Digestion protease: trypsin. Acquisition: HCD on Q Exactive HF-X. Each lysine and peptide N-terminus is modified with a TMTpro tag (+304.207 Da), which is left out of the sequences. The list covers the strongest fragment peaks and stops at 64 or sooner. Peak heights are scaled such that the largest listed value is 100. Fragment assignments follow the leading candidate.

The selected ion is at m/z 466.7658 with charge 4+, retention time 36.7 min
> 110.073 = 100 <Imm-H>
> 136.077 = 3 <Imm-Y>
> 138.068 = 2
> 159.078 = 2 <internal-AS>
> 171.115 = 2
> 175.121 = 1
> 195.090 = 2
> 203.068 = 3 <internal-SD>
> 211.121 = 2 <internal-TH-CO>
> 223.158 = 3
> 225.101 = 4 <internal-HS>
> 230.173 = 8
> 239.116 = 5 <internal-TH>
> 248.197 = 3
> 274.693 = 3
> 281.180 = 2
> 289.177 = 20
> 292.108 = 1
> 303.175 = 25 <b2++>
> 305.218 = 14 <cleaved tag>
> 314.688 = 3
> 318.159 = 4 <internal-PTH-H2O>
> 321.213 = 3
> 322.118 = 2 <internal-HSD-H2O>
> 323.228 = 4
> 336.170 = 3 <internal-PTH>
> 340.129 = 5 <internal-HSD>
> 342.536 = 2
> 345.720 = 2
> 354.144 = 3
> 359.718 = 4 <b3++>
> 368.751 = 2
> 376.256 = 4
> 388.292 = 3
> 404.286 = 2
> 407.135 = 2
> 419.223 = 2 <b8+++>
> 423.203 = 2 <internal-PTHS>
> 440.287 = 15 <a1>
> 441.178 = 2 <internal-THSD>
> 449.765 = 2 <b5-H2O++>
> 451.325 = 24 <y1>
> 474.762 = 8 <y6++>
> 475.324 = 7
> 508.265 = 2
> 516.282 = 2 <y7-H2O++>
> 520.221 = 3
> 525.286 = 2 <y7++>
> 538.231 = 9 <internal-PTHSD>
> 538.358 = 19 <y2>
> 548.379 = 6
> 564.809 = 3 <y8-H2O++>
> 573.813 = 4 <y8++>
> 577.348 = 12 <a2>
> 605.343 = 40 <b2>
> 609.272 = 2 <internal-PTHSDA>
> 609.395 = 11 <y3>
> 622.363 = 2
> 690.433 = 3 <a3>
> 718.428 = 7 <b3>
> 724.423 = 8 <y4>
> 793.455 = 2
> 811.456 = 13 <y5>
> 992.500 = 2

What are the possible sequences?
1. YHIPTHSDASK (99%)

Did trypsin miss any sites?
There are none.